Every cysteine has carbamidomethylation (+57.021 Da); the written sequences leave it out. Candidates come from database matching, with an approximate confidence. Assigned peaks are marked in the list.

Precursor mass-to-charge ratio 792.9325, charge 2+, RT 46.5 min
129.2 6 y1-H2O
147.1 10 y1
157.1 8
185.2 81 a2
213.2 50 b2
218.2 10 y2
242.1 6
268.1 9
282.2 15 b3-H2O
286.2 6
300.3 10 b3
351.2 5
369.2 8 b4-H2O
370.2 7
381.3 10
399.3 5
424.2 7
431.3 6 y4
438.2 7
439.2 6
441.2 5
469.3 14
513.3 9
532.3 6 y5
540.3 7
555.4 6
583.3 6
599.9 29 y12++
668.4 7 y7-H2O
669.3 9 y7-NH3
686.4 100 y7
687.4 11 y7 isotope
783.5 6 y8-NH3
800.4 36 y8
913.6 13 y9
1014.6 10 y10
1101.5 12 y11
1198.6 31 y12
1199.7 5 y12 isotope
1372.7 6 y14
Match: LVSSPSTLNPGTNVAK - 99%
Molecular formula: C68H117N19O24 | Intensity explained: 79% | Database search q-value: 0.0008 | Neutral mass: 1583.850 Da | Specificity: one end was not made by the enzyme

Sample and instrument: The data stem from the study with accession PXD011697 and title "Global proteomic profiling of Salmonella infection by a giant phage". Sample from Salmonella phage SPN3US. Conditions of this sample: material: cells; medium: M9CA medium with glucose. The proteins had been digested by trypsin. Source instrument: Orbitrap Fusion Lumos. Fragment m/z values are accurate only to about 0.5.